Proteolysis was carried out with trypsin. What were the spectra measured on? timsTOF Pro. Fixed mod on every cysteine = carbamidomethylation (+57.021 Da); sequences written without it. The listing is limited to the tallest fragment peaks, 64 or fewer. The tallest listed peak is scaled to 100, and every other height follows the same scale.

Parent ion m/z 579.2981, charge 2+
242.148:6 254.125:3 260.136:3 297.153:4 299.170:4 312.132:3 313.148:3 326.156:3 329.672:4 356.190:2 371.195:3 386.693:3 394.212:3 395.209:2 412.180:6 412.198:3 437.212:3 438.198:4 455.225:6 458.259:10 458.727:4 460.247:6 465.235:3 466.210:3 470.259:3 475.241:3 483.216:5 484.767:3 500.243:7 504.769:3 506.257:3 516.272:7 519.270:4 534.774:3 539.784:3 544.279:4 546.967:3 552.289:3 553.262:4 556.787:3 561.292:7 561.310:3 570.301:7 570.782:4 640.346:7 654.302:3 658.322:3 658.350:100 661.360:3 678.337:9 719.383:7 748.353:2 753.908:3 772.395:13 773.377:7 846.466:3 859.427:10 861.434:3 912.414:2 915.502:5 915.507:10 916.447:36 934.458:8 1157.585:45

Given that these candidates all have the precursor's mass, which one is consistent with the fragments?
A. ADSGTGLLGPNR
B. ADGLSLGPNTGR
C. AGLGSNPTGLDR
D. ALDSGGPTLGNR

(C)

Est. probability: 99%
Explained peaks: 658.350: y6 | 1157.585: prec | 916.447: y9 | 772.395: y7 | 859.427: y8 | 570.301: prec-H2O²⁺ | 500.243: b6 | 640.346: y6-H2O | 561.292: y5 | 242.148: b3 | 460.247: y4 | 483.216: b6-NH3 | 544.279: y5-NH3 | 458.727: y9²⁺ | 299.170: b4 | 570.782: prec-NH3²⁺ | 506.257: y10-H2O²⁺ | 534.774: y11-H2O²⁺ | 313.148: int NPT